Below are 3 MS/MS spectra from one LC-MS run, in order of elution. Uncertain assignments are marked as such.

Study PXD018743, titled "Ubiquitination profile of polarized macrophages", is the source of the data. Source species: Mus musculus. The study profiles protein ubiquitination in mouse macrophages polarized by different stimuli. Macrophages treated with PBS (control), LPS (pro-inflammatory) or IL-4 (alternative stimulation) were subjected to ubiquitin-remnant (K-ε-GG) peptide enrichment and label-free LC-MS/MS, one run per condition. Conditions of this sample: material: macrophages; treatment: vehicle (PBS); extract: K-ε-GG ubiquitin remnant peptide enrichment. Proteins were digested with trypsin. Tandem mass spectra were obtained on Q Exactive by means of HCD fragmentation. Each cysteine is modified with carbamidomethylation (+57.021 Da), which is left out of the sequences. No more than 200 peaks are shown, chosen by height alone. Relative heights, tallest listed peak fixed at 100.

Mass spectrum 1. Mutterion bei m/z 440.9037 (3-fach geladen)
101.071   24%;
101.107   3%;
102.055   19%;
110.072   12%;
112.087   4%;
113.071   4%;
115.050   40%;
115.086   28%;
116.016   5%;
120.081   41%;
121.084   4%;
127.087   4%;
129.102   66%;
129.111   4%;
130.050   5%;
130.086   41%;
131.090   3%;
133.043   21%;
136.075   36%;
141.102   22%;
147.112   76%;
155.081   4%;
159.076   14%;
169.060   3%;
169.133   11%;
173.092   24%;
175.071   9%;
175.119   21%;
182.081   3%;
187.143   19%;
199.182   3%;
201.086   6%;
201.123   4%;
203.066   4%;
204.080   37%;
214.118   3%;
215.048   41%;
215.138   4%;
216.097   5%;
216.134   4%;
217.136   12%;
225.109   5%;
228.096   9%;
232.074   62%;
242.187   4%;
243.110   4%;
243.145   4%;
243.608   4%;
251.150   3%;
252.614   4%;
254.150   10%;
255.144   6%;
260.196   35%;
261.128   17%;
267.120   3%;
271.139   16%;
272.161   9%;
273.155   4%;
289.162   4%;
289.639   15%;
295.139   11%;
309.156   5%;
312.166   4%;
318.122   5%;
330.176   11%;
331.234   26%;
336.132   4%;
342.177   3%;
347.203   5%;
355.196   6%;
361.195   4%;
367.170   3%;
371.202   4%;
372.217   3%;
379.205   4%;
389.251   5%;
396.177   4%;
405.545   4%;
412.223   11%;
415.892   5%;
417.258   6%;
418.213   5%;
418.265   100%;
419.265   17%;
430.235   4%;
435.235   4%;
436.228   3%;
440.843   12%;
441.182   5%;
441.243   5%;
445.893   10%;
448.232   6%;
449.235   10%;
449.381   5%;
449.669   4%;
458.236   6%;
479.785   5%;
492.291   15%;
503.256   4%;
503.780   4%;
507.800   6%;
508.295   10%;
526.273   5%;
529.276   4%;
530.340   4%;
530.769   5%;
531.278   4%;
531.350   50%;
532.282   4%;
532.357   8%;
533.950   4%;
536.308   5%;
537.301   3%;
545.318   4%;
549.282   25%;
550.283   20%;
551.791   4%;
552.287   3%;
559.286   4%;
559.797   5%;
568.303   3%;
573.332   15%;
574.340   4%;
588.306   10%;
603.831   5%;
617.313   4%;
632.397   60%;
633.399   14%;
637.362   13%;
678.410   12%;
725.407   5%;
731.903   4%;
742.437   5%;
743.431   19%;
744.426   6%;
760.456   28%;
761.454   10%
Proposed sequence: ACSK(+114.04)QTLSALK
Match confidence: near certain
Identified fragments:
ion	m/z
y1	147.112
y2	260.196
y3	331.234
y4	418.265
y5	531.350
y6	632.397
y7	760.456
y9++	545.318
b2	232.074
y1-H2O	129.102
y1-NH3	130.086
y2-H2O	242.187
y4-NH3++	201.123
y7-H2O	742.437
y7-NH3	743.431
y7-NH3++	372.217
y9-H2O++	536.308
a2	204.080
int LSA-H2O	254.150
int LSA	272.161
int SK(+114.04)Q	458.236
int SK(+114.04)QT	559.286
imm(Q)	101.071
imm(K)	101.107
imm(C(cam))	133.043
y1-NH3 13C	131.090
y4 13C	419.265
y5 13C	532.357
y6 13C	633.399
y7 13C	761.454

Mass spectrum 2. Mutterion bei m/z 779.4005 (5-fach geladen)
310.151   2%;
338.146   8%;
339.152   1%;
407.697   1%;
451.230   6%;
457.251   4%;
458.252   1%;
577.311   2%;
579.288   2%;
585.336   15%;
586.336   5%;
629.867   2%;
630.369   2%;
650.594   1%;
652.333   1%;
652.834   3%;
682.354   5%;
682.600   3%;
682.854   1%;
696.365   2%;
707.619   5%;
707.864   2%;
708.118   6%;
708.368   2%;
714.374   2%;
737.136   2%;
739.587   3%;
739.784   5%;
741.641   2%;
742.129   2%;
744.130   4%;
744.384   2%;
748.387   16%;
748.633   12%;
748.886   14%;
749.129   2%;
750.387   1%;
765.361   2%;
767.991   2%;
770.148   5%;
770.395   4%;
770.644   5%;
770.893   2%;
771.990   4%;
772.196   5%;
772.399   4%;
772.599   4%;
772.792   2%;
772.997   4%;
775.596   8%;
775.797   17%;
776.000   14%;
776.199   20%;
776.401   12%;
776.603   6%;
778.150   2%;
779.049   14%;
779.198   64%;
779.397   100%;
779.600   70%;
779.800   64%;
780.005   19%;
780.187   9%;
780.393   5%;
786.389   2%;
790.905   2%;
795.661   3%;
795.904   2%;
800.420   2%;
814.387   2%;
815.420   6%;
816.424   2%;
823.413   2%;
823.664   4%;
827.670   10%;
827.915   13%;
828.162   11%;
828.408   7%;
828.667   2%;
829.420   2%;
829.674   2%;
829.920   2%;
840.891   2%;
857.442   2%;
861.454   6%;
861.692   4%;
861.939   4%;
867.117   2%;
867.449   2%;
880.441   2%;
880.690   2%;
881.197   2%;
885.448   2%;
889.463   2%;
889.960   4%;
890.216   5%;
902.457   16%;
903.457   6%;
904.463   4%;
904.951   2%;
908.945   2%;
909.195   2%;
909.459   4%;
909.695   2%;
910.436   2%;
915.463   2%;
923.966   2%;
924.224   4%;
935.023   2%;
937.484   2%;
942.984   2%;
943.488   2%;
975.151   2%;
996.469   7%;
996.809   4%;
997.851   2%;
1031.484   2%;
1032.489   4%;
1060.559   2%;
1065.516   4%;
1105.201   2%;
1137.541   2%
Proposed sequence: not identified

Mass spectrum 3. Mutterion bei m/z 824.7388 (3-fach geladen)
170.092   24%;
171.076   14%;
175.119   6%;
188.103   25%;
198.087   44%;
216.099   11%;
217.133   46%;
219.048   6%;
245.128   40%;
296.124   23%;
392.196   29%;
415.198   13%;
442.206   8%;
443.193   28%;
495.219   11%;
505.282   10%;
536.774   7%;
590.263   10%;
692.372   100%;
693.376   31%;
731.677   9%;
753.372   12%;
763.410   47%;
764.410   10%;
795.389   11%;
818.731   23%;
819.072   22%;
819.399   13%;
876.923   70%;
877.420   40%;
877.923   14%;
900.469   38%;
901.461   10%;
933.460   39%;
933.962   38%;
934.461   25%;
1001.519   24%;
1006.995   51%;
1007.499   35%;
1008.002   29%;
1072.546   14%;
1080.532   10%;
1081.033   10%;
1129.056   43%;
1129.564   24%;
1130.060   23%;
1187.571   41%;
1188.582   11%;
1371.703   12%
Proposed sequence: unidentified